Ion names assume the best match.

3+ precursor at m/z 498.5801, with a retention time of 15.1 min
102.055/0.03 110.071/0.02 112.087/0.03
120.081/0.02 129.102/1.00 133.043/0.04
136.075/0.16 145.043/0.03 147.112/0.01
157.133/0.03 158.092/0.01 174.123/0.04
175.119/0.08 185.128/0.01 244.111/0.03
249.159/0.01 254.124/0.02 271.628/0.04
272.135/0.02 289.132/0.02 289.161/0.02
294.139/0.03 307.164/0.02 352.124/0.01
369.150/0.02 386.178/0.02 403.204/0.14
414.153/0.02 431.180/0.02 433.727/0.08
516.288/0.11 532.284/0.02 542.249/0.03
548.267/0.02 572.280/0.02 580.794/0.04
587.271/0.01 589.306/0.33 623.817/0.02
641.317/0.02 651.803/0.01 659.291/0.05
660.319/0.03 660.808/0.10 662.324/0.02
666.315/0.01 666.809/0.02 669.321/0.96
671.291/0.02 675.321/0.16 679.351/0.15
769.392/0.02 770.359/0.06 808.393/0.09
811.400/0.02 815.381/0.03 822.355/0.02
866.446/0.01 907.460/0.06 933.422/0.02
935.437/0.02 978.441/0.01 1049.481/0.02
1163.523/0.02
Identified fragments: 175.119 [y1] | 289.161 [y2] | 403.204 [y3] | 516.288 [y4] | 679.351 [y5] | 808.393 [y6] | 907.460 [y7] | 532.284 [y8(2+)] | 589.306 [y9(2+)] | 669.321 [y10(2+)] | 587.271 [b4] | 294.139 [b4(2+)] | 815.381 [b6] | 978.441 [b7] | 158.092 [y1-NH3] | 272.135 [y2-NH3] | 386.178 [y3-NH3] | 662.324 [y5-NH3] | 580.794 [y9-NH3(2+)] | 660.808 [y10-NH3(2+)] | 651.803 [b10-NH3(2+)] | 129.102 [a1] | 289.132 [a2] | 431.180 [internal C[Carbamidomethyl]NR] | 102.055 [imm(E)] | 112.087 [imm(R-NH3)] | 133.043 [imm(C(cam))] | 136.075 [imm(Y)]
Proposed peptide: [Carbamidomethyl]-VC[Carbamidomethyl]NRVEYLNNR
Estimated confidence: probable
Next best: none found
Theoretical neutral mass: 1492.7205 Da
Error: -1.4 ppm
Explained intensity: 78%
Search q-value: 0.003
Organism: Mus musculus

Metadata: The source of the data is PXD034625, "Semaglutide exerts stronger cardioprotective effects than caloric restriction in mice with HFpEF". The biological source of the sample is Mus musculus. Sample conditions: material: blood plasma. Digested with trypsin. The peptide ions were fragmented by HCD.